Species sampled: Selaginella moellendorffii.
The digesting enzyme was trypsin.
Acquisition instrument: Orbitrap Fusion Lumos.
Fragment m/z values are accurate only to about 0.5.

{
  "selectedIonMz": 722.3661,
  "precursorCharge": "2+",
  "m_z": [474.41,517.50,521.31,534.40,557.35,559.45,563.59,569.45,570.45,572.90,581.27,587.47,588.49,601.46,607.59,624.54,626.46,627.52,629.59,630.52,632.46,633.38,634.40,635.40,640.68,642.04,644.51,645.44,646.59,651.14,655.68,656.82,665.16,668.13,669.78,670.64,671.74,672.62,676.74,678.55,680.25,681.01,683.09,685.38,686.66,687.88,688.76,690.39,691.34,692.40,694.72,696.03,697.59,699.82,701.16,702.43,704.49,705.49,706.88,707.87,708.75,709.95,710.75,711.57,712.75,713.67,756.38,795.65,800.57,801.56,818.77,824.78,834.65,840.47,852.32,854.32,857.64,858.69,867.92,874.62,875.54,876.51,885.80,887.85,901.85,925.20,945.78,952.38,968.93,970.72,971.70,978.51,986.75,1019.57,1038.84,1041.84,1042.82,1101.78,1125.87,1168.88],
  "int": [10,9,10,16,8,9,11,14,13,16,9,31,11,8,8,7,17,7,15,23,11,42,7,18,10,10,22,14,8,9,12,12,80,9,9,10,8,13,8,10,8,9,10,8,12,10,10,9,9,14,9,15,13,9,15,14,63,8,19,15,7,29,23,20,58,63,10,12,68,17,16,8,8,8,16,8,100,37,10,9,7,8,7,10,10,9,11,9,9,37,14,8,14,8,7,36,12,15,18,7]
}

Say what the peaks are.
{"y4": 517.50, "y7 +PGE": 800.57, "y8 +G": 857.64, "y9 +L": 970.72, "y10 +A": 1041.84, "b5": 474.41, "b6 +L": 587.47, "b7 +G": 644.51, "y8-NH3": 840.47, "b6-H2O": 569.45, "b7-H2O": 626.46, "a6": 559.45, "p-H2O^2": 713.67, "b6 M+1": 588.49, "y7 M+1": 801.56, "y8 M+1": 858.69, "y9 M+1": 971.70, "y10 M+1": 1042.82}

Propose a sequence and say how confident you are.
SPAFALGPGEVQDR - very strong

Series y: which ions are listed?
y4, y7, y8, y9 and y10.

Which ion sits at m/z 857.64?
At m/z 857.64 the ion is y8, which denotes the last 8 residues (GPGEVQDR), charge 1+.

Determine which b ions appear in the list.
b5, b6 and b7.